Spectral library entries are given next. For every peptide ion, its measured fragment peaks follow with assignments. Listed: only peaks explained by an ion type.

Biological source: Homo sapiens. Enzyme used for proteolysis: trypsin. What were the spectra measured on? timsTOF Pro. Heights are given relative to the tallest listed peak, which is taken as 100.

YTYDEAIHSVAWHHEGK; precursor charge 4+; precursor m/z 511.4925
```text
237.122 <41> (a2)
316.112 <16> (internal-DEA)
333.178 <22> (y3)
470.239 <52> (y4)
539.264 <31> (y14(3+))
594.291 <18> (y10(2+))
607.294 <48> (y5)
650.837 <19> (y11(2+))
686.349 <23> (y12(2+))
750.873 <21> (y13(2+))
945.458 <34> (y8-18)
963.478 <17> (y8)
1050.516 <21> (y9)
1169.566 <37> (y10-18)
1597.748 <49> (y14-18)
1615.761 <100> (y14)
```
Match probability: 0.99

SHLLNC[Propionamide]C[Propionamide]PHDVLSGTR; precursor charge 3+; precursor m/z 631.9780
```text
225.098 <2> (b2)
338.186 <4> (b3)
420.223 <1> (y4)
451.267 <2> (b4)
533.305 <3> (y5)
576.227 <1> (internal-LNC[Propionamide]C[Propionamide])
665.309 <1> (y11(2+))
681.304 <2> (b11(2+))
747.400 <5> (y7)
884.461 <4> (y8)
913.406 <1> (b7)
981.506 <7> (y9)
1147.517 <2> (b9)
1262.541 <2> (b10)
1443.644 <14> (y12)
1556.733 <20> (y13)
1669.810 <22> (y14)
1806.877 <5> (y15)
1893.911 <100> (precursor)
```
Match probability: 0.99

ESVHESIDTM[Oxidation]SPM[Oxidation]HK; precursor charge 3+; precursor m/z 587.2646
```text
284.177 <20> (y2)
391.688 <21> (b7(2+))
490.720 <24> (b9-18(2+))
528.259 <100> (y4)
581.256 <41> (precursor-18(3+))
582.253 <88> (b5)
615.287 <46> (y5)
669.283 <33> (b6)
744.321 <21> (y6-18)
782.373 <20> (b7)
879.386 <66> (b8-18)
897.397 <59> (b8)
980.431 <52> (b9-18)
998.431 <20> (b9)
1444.622 <41> (y12)
1759.773 <60> (precursor)
```
Match probability: 0.99